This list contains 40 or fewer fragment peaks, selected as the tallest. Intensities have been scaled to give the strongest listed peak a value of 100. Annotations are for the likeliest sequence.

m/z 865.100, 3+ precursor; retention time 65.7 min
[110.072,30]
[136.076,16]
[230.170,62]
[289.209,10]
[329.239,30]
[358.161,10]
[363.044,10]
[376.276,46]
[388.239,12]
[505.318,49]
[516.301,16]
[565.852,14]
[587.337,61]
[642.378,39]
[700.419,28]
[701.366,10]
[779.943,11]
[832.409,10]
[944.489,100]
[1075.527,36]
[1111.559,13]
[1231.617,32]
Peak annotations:
y1 +K(+229.16): 376.276
y2 +E: 505.318
y3 +H: 642.378
b2 +(+229.16)-SA: 388.239
b3 +Q: 516.301
b4 +A: 587.337
b5 +I: 700.419
b7 +ED: 944.489
b8 +M: 1075.527
b10 +VG: 1231.617
y7-NH3: 1111.559
a1: 289.209
internal IED: 358.161
H immonium: 110.072
Y immonium: 136.076
tag ion: 230.170
First choice: (+229.16)-SAQAIEDMVGYAQETQHEK(+229.16) (prob. 99%)
Modified residues: a TMT 6/10/11-plex tag on the N-terminus and a TMT 6/10/11-plex tag on K19 | Share of listed intensity explained: 87% | Cleavages seen: 10 of 18 | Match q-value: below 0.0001 | Organism: Danio rerio | Neutral mass: 2592.278 Da

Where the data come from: The sample was taken from Danio rerio. Experimental condition: material: testis; time: 21 days exposure. The digest was prepared with trypsin. Instrument for these spectra: Q Exactive.